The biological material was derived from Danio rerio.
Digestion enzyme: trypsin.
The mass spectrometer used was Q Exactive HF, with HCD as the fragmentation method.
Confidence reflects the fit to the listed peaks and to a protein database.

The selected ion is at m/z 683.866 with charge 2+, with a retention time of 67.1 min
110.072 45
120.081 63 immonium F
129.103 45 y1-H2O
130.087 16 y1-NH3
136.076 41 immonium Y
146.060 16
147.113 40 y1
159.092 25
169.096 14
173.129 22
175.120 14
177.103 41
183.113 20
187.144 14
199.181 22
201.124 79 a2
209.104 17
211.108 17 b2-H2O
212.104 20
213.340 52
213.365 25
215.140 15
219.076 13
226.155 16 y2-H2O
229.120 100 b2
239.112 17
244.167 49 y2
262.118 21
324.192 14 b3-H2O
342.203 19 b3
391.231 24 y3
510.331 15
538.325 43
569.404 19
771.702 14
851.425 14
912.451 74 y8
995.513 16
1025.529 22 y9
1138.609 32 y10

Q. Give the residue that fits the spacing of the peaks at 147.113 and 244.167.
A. Gap of 97.054 observed, consistent with residue mass 97.053 for proline (P).

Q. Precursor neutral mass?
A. 1365.717 Da, found by subtracting 1.00728 from the m/z and multiplying the difference by 2.

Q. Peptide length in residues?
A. Number of residues: 12.

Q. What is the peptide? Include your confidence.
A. EVLLGEYTAFPK
Match confidence: confident

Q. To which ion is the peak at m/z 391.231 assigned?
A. The peak at m/z 391.231 is y3: the last 3 residues (FPK), charge 1+.